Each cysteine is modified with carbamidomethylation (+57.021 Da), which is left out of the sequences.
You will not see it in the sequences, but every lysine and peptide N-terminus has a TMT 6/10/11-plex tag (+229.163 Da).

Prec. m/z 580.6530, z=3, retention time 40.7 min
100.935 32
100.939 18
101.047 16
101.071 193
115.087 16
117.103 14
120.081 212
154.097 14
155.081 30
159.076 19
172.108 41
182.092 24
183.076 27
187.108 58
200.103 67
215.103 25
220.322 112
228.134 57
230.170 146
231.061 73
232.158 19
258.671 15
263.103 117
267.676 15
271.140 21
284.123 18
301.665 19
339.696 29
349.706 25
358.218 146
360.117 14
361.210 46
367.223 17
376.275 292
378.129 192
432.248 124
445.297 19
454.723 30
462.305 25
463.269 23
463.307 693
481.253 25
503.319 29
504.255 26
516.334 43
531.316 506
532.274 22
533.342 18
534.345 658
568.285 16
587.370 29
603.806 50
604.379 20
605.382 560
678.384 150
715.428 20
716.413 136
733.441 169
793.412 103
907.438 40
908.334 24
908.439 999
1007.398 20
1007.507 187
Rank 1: MAVFDDVQAASK
Match confidence: 99%
Modifications: only the fixed ones
Molecular formula: C71[13C]8H128N16[15N]2O23S
Error: +2.4 ppm
Share of listed intensity explained: 89%
Bond coverage: 11 of 11
Measured neutral mass: 1738.937 Da
Specificity: one end was not made by the enzyme
Residues the ladder does not order: none
Peak annotations: 908.439 -> b6; 463.307 -> y2; 534.345 -> y3; 605.382 -> y4; 531.316 -> b3; 376.275 -> y1; 120.081 -> imm F; 101.071 -> imm Q; 378.129 -> internal FDD; 1007.507 -> b7; 733.441 -> y5; 678.384 -> b4; 358.218 -> y5-H2O 2+; 230.170 -> cleaved tag; 716.413 -> y5-NH3; 432.248 -> b2; 263.103 -> internal FD; 793.412 -> b5; 231.061 -> internal DD; 200.103 -> internal QA; 187.108 -> internal DV-CO; 228.134 -> internal VQ; 361.210 -> b1; 516.334 -> y3-H2O; 172.108 -> internal QA-CO; 503.319 -> a3; 587.370 -> y4-H2O; 215.103 -> internal DV; 271.140 -> internal QAA; 715.428 -> y5-H2O; 232.158 -> y2 2+; 159.076 -> internal AS; 445.297 -> y2-H2O; 367.223 -> y5 2+; 267.676 -> y3 2+; 258.671 -> y3-H2O 2+

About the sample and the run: Source species: Oceanidesulfovibrio marinus. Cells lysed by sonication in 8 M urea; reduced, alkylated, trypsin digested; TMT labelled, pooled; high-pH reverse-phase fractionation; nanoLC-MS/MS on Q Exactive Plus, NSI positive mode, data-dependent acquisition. Enzymatic digestion was performed using trypsin. The fragmentation method was HCD, and the measurements were made on Q Exactive Plus.